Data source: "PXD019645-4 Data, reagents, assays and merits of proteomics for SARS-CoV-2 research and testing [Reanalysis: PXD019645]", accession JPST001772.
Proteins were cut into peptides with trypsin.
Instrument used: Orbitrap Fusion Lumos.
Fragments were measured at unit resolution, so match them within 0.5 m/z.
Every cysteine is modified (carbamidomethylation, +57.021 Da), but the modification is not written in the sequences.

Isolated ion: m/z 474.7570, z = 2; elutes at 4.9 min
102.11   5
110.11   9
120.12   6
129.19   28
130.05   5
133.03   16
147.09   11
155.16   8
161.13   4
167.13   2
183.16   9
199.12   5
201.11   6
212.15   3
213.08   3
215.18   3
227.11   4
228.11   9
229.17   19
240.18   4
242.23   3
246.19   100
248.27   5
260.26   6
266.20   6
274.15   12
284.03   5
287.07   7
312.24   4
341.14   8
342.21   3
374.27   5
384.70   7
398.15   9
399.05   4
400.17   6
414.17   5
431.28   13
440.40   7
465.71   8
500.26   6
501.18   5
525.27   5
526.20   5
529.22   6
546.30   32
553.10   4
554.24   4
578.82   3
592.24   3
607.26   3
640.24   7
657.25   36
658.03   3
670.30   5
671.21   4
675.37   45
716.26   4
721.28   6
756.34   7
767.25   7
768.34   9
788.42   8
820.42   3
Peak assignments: 228.11 -> b2, 274.15 -> y2, 607.26 -> y4, 657.25 -> b5-H2O, 675.37 -> b5, 721.28 -> y5, 756.34 -> b6-H2O, 820.42 -> y6
Peptide call: KVNWM[+15.9949]VR, 80%; alternatively other, 20%
Neutral mass: 947.499 Da